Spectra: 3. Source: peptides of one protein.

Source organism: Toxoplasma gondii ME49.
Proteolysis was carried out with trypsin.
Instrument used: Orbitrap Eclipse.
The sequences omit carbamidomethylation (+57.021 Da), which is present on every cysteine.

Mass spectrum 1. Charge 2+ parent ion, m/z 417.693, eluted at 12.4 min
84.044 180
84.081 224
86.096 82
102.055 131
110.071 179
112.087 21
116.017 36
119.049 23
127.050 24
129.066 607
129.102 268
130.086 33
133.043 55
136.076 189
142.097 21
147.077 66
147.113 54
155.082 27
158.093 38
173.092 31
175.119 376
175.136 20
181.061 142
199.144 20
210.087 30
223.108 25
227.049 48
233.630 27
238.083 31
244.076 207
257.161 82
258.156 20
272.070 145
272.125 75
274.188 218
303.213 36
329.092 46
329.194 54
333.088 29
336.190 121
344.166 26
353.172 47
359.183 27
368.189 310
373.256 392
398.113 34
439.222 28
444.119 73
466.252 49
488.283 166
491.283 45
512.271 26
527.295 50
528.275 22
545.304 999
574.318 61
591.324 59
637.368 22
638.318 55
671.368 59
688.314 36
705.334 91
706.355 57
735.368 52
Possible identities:
#1 ECGDVVR (very strong, 99%)
Ions assigned: 84.044 imm. E-H2O; 102.055 a1; 112.087 imm. R-NH3; 133.043 imm. C(cam); 158.093 y1-NH3; 175.119 y1; 199.144 internal VV; 257.161 y2-NH3; 272.070 b2-H2O; 272.125 internal GDV; 274.188 y2; 329.092 b3-H2O; 333.088 internal CGD; 344.166 y6-H2O 2+; 353.172 y6 2+; 373.256 y3; 444.119 b4-H2O; 488.283 y4; 527.295 y5-H2O; 528.275 y5-NH3; 545.304 y5; 688.314 y6-NH3; 705.334 y6

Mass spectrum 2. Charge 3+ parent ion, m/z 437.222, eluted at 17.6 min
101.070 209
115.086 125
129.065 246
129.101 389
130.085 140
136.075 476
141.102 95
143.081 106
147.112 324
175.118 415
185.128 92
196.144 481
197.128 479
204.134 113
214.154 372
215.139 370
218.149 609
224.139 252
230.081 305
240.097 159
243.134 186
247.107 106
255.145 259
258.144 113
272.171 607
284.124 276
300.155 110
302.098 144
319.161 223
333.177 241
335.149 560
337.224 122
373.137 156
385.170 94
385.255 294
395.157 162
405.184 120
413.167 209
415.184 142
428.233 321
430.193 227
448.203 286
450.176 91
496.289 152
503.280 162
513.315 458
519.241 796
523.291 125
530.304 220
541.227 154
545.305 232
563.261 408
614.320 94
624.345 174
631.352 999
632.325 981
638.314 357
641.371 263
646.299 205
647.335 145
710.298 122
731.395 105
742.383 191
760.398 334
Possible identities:
#1 PADEQQQQLPR (very strong, 99%)
Ions assigned: 101.070 imm. Q; 141.102 a2; 175.118 y1; 255.145 y2-NH3; 272.171 y2; 284.124 b3; 373.137 internal DEQ; 385.170 a4; 385.255 y3; 395.157 b4-H2O; 413.167 b4; 496.289 y4-NH3; 513.315 y4; 541.227 b5; 624.345 y5-NH3; 641.371 y5
Probable co-eluting peptide: QILADDAK (2+, m/z 437.24): 147.112 y1; 218.149 y2; 333.177 y3; 448.203 y4; 519.241 y5; 632.325 y6

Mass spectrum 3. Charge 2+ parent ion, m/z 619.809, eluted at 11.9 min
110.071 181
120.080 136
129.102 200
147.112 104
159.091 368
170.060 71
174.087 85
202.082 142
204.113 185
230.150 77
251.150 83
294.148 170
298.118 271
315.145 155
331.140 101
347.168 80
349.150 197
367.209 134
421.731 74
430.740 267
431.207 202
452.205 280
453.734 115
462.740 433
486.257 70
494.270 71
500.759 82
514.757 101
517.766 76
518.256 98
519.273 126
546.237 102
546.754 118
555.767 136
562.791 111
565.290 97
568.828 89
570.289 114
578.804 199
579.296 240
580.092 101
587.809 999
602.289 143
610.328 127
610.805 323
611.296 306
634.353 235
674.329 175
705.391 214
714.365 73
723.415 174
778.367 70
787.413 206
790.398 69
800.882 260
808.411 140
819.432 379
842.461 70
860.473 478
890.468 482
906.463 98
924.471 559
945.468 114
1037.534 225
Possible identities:
#1 WQHLKDHM(ox)K (very strong, 99%)
Ions assigned: 110.071 imm. H; 129.102 y1-H2O; 147.112 y1; 159.091 imm. W; 230.150 y2-CH4SO; 294.148 y2; 298.118 b2-NH3; 315.145 b2; 367.209 y3-CH4SO; 430.740 y7-CH4SO 2+; 431.207 y3; 452.205 b3; 453.734 y7-H2O 2+; 462.740 y7 2+; 494.270 internal HLKD; 517.766 y8-H2O 2+; 518.256 y8-NH3 2+; 546.237 y4; 546.754 b8 2+; 565.290 b4; 587.809 precursor-CH4SO 2+; 610.328 y5-CH4SO; 610.805 precursor-H2O 2+; 611.296 precursor-NH3 2+; 674.329 y5; 723.415 y6-CH4SO; 787.413 y6; 790.398 b6-H2O; 808.411 b6; 860.473 y7-CH4SO; 906.463 y7-H2O; 924.471 y7; 945.468 b7

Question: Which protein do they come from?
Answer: RNA recognition motif-containing protein (TGME49_262620, A0A125YHM2).

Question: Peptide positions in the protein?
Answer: PADEQQQQLPR (2-12), WQHLKDHMK (35-43), ECGDVVR (237-243).

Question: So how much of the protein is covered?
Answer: Coverage = 27/293 residues = 9%.